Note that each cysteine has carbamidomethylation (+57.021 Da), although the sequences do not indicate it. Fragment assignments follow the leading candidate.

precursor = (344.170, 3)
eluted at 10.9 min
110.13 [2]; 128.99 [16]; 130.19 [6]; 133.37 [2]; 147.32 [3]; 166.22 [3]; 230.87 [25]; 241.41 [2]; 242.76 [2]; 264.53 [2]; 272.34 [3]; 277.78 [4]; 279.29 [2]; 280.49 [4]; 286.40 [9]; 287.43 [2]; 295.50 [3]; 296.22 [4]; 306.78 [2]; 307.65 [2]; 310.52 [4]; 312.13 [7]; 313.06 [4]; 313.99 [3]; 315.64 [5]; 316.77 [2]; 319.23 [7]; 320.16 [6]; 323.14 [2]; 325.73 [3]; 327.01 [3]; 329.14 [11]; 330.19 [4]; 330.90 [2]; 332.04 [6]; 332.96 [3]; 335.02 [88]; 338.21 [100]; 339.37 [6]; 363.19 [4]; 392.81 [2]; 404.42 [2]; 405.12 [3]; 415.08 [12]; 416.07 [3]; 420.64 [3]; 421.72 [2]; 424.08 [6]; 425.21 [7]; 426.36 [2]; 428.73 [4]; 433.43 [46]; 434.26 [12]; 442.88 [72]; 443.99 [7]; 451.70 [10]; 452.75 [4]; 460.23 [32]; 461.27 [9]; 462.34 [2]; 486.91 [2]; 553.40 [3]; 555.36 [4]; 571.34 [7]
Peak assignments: 363.19 -> y3 +TDK | 460.23 -> y4 +P | 230.87 -> y4++ | 433.43 -> y8++ | 286.40 -> b5++ | 335.02 -> b6++ +P | 442.88 -> b8++ +TD | 128.99 -> y1-H2O | 338.21 -> prec-H2O+++ | 110.13 -> Imm-H | 461.27 -> y4 isotope
Candidate: (fo)-HGGYKPTDK (highly likely, 90%)
Mods: formylation on the N-terminus
Elemental formula: C45H67N13O15
Calculated mass: 1029.4880 Da
Share of listed intensity explained: 65%
Cleavages seen: 4 of 8
Protein's organism: Mus musculus
Measured neutral mass: 1029.488 Da
Order not shown by the fragments: G2-K5, T7-D8

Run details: This sample is of Mus musculus origin. Sample details: material: heart; extract: phosphopeptide enrichment (Fe-IMAC); method: LTQ Orbitrap Velos, CID ion trap MS/MS. Enzymatic digestion was performed using trypsin. Which fragmentation method? CID. MS2 resolution: low (0.5 m/z tolerance).